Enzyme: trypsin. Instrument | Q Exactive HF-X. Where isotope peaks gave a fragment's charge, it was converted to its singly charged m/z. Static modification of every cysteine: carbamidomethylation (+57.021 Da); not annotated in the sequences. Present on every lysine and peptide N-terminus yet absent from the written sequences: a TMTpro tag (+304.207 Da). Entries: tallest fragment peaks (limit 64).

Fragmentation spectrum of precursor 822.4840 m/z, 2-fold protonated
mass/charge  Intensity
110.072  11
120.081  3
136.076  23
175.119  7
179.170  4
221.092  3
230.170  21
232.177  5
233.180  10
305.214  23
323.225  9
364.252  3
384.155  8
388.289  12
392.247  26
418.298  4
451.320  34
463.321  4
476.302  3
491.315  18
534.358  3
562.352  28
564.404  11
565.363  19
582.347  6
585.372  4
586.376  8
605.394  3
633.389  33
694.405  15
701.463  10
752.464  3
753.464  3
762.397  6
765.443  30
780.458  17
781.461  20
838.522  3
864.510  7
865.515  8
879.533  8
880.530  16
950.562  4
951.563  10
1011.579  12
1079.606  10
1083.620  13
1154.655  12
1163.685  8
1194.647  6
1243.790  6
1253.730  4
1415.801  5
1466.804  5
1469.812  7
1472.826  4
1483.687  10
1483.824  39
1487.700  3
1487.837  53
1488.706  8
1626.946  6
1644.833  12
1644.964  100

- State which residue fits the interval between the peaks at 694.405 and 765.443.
  The spacing comes out at 71.038. That corresponds to alanine (A), residue mass 71.037.

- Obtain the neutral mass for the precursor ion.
  Neutral mass: 1642.953 Da; formula: (m/z − 1.00728) × 2.

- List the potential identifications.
  SVAAFVAENK (high)

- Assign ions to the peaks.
  120.081 [imm(F)]; 305.214 [tag ion]; 364.252 [a1]; 392.247 [b1]; 451.320 [y1]; 463.321 [a2]; 491.315 [b2]; 534.358 [a3]; 562.352 [b3]; 565.363 [y2]; 605.394 [a4]; 633.389 [b4]; 694.405 [y3]; 752.464 [a5]; 765.443 [y4]; 780.458 [b5]; 864.510 [y5]; 879.533 [b6]; 950.562 [b7]; 1011.579 [y6]; 1079.606 [b8]

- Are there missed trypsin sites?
  It has none.

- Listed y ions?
  y1, y2, y3, y4, y5 and y6.